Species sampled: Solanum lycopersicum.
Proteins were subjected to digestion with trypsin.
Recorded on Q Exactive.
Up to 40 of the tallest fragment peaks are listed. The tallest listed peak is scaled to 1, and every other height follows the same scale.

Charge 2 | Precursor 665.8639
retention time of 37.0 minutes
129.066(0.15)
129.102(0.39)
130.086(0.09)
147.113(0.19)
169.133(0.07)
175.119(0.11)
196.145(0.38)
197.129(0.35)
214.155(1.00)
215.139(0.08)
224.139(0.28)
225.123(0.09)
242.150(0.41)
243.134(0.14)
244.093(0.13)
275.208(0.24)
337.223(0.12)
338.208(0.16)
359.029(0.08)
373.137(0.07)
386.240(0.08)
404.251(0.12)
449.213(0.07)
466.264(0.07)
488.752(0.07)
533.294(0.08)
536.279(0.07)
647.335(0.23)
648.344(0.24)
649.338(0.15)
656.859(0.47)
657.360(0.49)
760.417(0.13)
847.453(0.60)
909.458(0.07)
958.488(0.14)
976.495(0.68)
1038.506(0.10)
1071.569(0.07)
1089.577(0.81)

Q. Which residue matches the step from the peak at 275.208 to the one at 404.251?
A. Subtraction gives 129.043, which matches the residue mass of glutamate (E) (129.043).

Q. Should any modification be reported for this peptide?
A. Nope.

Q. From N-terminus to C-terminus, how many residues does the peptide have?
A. A total of 11 residues.

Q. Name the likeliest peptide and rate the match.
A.
* QIIESINEEKK, probability 99%

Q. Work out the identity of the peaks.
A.
214.16 → a2
1089.58 → y9
976.50 → y8
847.45 → y7
657.36 → precursor-H2O++ isotope
656.86 → precursor-H2O++
242.15 → b2
129.10 → y1-H2O
224.14 → b2-H2O
275.21 → y2
647.34 → y5
147.11 → y1
338.21 → b3-NH3
243.13 → int(IE)
958.49 → y8-H2O
244.09 → int(NE)
760.42 → y6
404.25 → y3
337.22 → b3-H2O
1038.51 → b9-H2O
225.12 → b2-NH3
130.09 → y1-NH3
386.24 → y3-H2O
215.14 → int(IE-CO)
533.29 → y4
466.26 → b4-H2O
1071.57 → y9-H2O
488.75 → y8++
373.14 → int(NEE)